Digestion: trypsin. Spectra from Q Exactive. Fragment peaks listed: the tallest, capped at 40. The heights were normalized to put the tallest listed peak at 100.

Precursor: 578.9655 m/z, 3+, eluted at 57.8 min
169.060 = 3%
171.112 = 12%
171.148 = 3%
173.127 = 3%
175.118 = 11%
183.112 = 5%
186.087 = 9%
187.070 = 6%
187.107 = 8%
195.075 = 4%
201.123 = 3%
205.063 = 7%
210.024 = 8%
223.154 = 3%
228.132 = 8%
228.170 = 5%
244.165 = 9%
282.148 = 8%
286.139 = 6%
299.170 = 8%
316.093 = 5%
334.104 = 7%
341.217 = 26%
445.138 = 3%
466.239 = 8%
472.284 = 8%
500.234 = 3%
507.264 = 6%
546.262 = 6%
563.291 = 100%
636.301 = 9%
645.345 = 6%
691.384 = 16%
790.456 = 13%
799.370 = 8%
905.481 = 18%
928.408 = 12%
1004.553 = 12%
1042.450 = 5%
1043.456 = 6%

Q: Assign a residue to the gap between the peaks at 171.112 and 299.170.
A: The gap amounts to 128.058; the matching residue is glutamine (Q) at residue mass 128.059.

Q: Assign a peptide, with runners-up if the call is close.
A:
  LGQM(ox)GEVVDVKPGYAR [99%]

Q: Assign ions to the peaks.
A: 175.12 y1; 466.24 y4; 563.29 y5; 282.15 y5(2+); 691.38 y6; 790.46 y7; 905.48 y8; 1004.55 y9; 645.35 y12(2+); 171.11 b2; 299.17 b3; 546.26 y5-17; 928.41 b9-17; 169.06 internal GE-18; 186.09 internal GQ; 187.07 internal GE; 205.06 internal M(ox)G; 228.17 internal VK; 286.14 internal GEV; 316.09 internal M(ox)GE-18; 334.10 internal M(ox)GE

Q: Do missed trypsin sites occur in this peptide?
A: Zero missed sites.

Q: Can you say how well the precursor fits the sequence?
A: The deviation from the calculated m/z of 578.9663 is -1.4 ppm.

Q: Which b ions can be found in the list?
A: b2 and b3.

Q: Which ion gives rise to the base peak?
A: The peak at m/z 563.291 is assigned to y5, which represents the last 5 residues (PGYAR), charge 1+.